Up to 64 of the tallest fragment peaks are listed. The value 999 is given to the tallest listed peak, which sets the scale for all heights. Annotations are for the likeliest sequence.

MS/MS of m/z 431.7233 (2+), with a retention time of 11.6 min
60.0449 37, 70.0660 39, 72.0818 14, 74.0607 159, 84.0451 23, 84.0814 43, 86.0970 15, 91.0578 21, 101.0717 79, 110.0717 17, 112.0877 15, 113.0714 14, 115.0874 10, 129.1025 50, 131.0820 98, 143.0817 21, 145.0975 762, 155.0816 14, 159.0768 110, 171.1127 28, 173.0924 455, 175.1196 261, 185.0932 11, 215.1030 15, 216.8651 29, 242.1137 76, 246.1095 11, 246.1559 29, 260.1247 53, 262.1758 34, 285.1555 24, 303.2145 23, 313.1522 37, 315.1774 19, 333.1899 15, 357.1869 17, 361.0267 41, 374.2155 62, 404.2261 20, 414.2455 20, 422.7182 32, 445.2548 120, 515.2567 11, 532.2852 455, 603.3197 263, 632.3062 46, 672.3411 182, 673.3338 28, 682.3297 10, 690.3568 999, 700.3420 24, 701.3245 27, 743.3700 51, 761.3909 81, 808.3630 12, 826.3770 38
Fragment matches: 60.0449 is imm S, 74.0607 is a1, 84.0451 is imm Q-NH3, 101.0717 is imm Q, 112.0877 is imm R-NH3, 131.0820 is AS-CO internal, 145.0975 is a2, 155.0816 is b2-H2O, 159.0768 is AS internal, 173.0924 is b2, 175.1196 is y1, 242.1137 is b3-H2O, 246.1095 is SAS internal, 246.1559 is y2, 260.1247 is b3, 313.1522 is b4-H2O, 357.1869 is y3-NH3, 374.2155 is y3, 422.7182 is prec-H2O 2+, 445.2548 is y4, 515.2567 is y5-NH3, 532.2852 is y5, 603.3197 is y6, 672.3411 is y7-H2O, 673.3338 is y7-NH3, 690.3568 is y7, 761.3909 is y8
Assignment: TASASAQAR - very strong, 99%
Modifications: none; Theoretical neutral mass: 861.4304 Da; Precursor error: +1.9 ppm; Share of listed intensity explained: 86%; Bonds covered: 8 of 8; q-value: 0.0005; From protein: Cytoplasmic dynein 2 intermediate chain 2 (DYNC2I2, Q96EX3); Position in protein: 72-80; Species: Homo sapiens; Precursor neutral mass: 861.432 Da

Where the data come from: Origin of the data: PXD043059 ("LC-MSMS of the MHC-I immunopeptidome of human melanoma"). Taxonomy: Homo sapiens. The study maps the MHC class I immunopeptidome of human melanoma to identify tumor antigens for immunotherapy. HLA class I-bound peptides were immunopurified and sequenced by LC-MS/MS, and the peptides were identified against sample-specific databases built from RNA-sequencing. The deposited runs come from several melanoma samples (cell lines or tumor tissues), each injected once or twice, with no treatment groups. Recorded for this sample: extract: MHC class I immunoprecipitated peptides. No digest: the peptides were measured without adding a protease. MS/MS acquired on orbitrap.